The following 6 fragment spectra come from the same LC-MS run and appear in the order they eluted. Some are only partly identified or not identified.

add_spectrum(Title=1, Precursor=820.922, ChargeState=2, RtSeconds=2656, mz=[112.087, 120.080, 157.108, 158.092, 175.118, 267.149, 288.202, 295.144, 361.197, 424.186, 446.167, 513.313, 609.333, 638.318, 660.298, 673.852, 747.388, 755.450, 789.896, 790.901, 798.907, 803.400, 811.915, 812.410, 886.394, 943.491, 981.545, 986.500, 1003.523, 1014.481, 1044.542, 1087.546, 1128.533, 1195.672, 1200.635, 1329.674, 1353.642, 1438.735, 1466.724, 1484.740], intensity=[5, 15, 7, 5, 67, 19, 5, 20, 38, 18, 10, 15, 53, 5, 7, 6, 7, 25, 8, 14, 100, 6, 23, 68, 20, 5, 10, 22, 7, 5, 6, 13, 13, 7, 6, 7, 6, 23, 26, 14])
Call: FFEITPEKNPQLR with a sodium ion in place of a proton (+21.982 Da); the site is not settled (probable, 90%)
Precursor neutral mass: 1639.829 Da
Peak identities: imm R-NH3 = 112.087; imm F = 120.080; y1-H2O = 157.108; y1-NH3 = 158.092; y1 = 175.118; a2 = 267.149; y2 = 288.202; b2 = 295.144; b3 = 446.167; y4 = 513.313; b5 = 660.298; y11²⁺ = 673.852; y12²⁺ = 747.388; y6 = 755.450; p-H2O²⁺ = 811.915; p-NH3²⁺ = 812.410; b7 = 886.394; y8 = 981.545; a8 = 986.500; b8 = 1014.481; b9 = 1128.533; y10 = 1195.672; y11-NH3 = 1329.674; b11 = 1353.642; a12 = 1438.735; b12 = 1466.724

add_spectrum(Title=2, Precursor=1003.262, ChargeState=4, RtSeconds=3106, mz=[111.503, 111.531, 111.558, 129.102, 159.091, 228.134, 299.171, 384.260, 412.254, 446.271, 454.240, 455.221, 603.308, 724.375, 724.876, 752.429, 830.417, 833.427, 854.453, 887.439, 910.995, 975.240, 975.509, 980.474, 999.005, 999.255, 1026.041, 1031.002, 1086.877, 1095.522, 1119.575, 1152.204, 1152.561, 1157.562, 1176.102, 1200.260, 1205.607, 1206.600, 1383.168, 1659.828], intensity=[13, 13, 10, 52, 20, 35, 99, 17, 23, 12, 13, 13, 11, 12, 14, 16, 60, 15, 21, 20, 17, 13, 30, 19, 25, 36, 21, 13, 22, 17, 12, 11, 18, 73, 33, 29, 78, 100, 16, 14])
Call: LNALKPDNRIESEGGLIETWNPN[Deamidated]NKPFQC[Carbamidomethyl]AGVALSR (likely, 75%); LNALKPDNRIESEGGLIETWNPNN[Deamidated]KPFQC[Carbamidomethyl]AGVALSR (unlikely, 15%)
Positional isomers that this scan does not fully resolve.
Precursor neutral mass: 4009.019 Da
Peak identities for the first candidate: imm W = 159.091; b2 = 228.134; b3 = 299.171; a4 = 384.260; b4 = 412.254; y4 = 446.271; int. KPDN = 455.221; y11²⁺ = 603.308; y13²⁺ = 724.375; y13²⁺ iso1 = 724.876; b7 = 752.429; y15²⁺ = 830.417; y8 = 833.427; b16²⁺ = 854.453; y16²⁺ = 887.439; b17²⁺ = 910.995; b18²⁺ = 975.509; y17²⁺ = 980.474; p-NH3⁴⁺ = 999.005; p-NH3⁴⁺ iso1 = 999.255; b19²⁺ = 1026.041; y18²⁺ = 1031.002; y29³⁺ = 1086.877; y19²⁺ = 1095.522; y31³⁺ = 1157.562; b21²⁺ = 1176.102; y32³⁺ = 1200.260; y11 = 1205.607; y11 iso1 = 1206.600; y15 = 1659.828

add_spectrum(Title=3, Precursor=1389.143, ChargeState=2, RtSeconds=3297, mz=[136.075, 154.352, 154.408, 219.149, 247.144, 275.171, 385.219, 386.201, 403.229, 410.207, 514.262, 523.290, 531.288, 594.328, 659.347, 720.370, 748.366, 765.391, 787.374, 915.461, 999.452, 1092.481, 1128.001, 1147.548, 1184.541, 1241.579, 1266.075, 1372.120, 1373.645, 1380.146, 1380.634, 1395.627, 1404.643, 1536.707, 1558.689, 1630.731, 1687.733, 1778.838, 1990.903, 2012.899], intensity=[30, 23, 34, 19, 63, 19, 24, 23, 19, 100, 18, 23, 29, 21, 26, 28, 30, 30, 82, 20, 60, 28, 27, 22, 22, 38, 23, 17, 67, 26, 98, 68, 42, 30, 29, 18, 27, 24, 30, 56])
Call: VFYLAGNPDIEYPETMQQQQQQK with a sodium ion in place of a proton (+21.982 Da); the site is not settled (probable, 90%)
Precursor neutral mass: 2776.271 Da
Peak identities: imm Y = 136.075; a2 = 219.149; b2 = 247.144; y2 = 275.171; y3-H2O = 385.219; y3-NH3 = 386.201; y3 = 403.229; b3 = 410.207; y4-NH3 = 514.262; b4 = 523.290; y4 = 531.288; b5 = 594.328; y5 = 659.347; b7-NH3 = 748.366; b7 = 765.391; y7 = 915.461; b9 = 999.452; y18²⁺ = 1092.481; y19²⁺ = 1128.001; y9 = 1147.548; y20²⁺ = 1184.541; b11 = 1241.579; y21²⁺ = 1266.075; y11 = 1373.645; p-H2O²⁺ = 1380.146; p-NH3²⁺ = 1380.634; b12 = 1404.643; y12 = 1536.707; b14 = 1630.731; y14 = 1778.838; y16 = 2012.899

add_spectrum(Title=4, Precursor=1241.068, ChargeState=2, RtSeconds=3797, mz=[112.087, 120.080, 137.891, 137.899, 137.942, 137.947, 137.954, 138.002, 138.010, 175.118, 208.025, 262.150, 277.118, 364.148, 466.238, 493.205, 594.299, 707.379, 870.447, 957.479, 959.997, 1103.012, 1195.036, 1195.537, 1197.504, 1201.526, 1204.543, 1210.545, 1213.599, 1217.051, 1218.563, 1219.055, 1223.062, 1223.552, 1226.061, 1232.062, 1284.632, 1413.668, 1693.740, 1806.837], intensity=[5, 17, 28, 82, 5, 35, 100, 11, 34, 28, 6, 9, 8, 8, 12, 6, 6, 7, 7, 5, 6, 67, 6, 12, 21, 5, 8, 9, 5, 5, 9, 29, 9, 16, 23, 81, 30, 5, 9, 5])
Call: no confident match
Precursor neutral mass: 2480.121 Da

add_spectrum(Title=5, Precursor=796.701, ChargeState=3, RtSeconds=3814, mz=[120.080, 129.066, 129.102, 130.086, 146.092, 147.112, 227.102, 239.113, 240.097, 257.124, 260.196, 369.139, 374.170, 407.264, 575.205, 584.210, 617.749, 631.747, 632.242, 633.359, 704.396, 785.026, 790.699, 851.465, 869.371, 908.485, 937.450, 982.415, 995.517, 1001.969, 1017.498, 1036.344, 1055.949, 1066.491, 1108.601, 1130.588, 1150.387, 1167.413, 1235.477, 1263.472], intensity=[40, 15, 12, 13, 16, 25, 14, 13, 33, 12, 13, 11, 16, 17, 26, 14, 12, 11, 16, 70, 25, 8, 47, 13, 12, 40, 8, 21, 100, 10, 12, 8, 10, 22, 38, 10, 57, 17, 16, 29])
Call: QQEEENEGSNILSGFAPEFLK and a sodium ion in place of a proton (+21.982 Da), position not fixed by the fragments (probable, 90%)
Precursor neutral mass: 2387.081 Da
Peak identities: imm F = 120.080; y1-H2O = 129.102; y1-NH3 = 130.086; y1 = 147.112; int. PE = 227.102; b2-H2O = 239.113; b2-NH3 = 240.097; b2 = 257.124; y2 = 260.196; b3-NH3 = 369.139; int. PEF = 374.170; y3 = 407.264; y5 = 633.359; y6 = 704.396; p-H2O³⁺ = 790.699; y7 = 851.465; y8 = 908.485; y17²⁺ = 937.450; y9 = 995.517; y18²⁺ = 1001.969; b9-NH3 = 1036.344; y19²⁺ = 1066.491; y10 = 1108.601; b10-NH3 = 1150.387; b10 = 1167.413; b11-NH3 = 1263.472

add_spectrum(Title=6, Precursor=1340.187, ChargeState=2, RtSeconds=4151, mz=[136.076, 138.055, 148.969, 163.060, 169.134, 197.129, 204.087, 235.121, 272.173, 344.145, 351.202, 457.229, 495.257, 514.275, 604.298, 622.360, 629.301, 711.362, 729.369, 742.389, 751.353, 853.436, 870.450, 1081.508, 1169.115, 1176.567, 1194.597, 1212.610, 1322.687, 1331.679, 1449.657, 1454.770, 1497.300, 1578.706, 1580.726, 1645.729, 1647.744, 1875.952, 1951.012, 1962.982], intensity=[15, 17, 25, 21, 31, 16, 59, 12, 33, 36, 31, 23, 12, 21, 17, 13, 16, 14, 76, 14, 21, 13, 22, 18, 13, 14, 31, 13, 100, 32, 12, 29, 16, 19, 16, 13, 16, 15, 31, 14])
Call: DLDIFLSSVDINEGALLLPHFNSK, carrying a sodium ion in place of a proton (+21.982 Da) at an undetermined site (possible, 40%); another sequence or form (possible, 60%)
Precursor neutral mass: 2678.359 Da
Peak identities: b3 = 344.145; b4 = 457.229; y4 = 495.257; b5 = 604.298; y6-H2O = 711.362; y6 = 729.369; p-NH3²⁺ = 1331.679; y17 = 1875.952; b18 = 1951.012; y18 = 1962.982

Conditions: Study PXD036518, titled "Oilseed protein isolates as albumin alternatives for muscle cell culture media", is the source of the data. Digestion enzyme: trypsin. For these measurements the instrument was Orbitrap Exploris 480 and fragmentation was done by HCD.